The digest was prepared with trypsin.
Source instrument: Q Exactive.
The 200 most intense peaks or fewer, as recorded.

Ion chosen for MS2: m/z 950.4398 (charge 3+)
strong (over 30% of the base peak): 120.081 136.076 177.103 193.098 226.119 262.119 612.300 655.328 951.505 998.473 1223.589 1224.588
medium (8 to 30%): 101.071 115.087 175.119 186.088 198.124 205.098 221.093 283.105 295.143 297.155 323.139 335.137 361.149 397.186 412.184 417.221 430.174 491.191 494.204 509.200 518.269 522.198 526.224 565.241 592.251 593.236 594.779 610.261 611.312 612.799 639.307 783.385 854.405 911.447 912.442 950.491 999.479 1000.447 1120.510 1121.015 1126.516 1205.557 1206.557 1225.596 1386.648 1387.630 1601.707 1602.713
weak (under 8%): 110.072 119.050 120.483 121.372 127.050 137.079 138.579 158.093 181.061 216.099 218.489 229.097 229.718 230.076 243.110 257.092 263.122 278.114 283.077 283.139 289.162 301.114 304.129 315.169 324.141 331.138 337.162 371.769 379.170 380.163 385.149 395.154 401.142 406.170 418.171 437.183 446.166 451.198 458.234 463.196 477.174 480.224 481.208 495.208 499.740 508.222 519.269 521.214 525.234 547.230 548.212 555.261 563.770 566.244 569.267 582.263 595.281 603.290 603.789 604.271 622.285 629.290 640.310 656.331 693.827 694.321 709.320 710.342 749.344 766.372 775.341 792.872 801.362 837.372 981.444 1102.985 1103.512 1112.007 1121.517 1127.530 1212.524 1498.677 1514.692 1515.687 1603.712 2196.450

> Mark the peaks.
- 175.119: y1
- 289.162: y2
- 417.221: y3
- 518.269: y4
- 655.328: y5
- 783.385: y6
- 911.447: y8
- 998.473: y9
- 499.740: y9++
- 563.770: y10++
- 1223.589: y11
- 612.300: y11++
- 1386.648: y12
- 693.827: y12++
- 1514.692: y13
- 801.362: y14++
- 1120.510: y20++
- 205.098: b2
- 262.119: b3
- 610.261: b6
- 158.093: y1-NH3
- 981.444: y9-NH3
- 555.261: y10-NH3++
- 1206.557: y11-NH3
- 603.290: y11-H2O++
- 603.789: y11-NH3++
- 749.344: y13-NH3++
- 792.872: y14-NH3++
- 1112.007: y20-NH3++
- 1387.630: y25-H2O++
- 521.214: b5-H2O
- 522.198: b5-NH3
- 592.251: b6-H2O
- 593.236: b6-NH3
- 177.103: a2
- 582.263: a6
- 186.088: int NA
- 193.098: int GY-CO
- 198.124: int PQ-CO
- 216.099: int SQ
- 221.093: int GY
- 226.119: int PQ
- 230.076: int DN
- 243.110: int QN
- 278.114: int YN
- 283.139: int NAP
- 297.155: int APQ
- 301.114: int ADN
- 315.169: int NLS
- 335.137: int GYN
- 337.162: int AQH
- 406.170: int GYNA
- 412.184: int PQAD
- 526.224: int PQADN
- 569.267: int PQSGAQ
- 639.307: int PQADNL
- 101.071: immonium Q
- 110.072: immonium H
- 120.081: immonium F
- 136.076: immonium Y
- 137.079: immonium Y M+1
- 263.122: b3 M+1
- 519.269: y4 M+1
- 612.799: y11++ M+1
- 640.310: int PQADNL M+1
- 656.331: y5 M+1
- 999.479: y9 M+1
- 1121.015: y20++ M+1
- 1121.517: y20++ M+2
- 1224.588: y11 M+1
- 1225.596: y11 M+2
- 1515.687: y13 M+1

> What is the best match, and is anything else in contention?
GFGYNAPQADNLSQYPQSGAQHTQNR
How sure: very strong, 99%
Other contenders: none

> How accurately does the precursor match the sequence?
Using the theoretical m/z of 950.4377, one obtains an error of +2.2 ppm.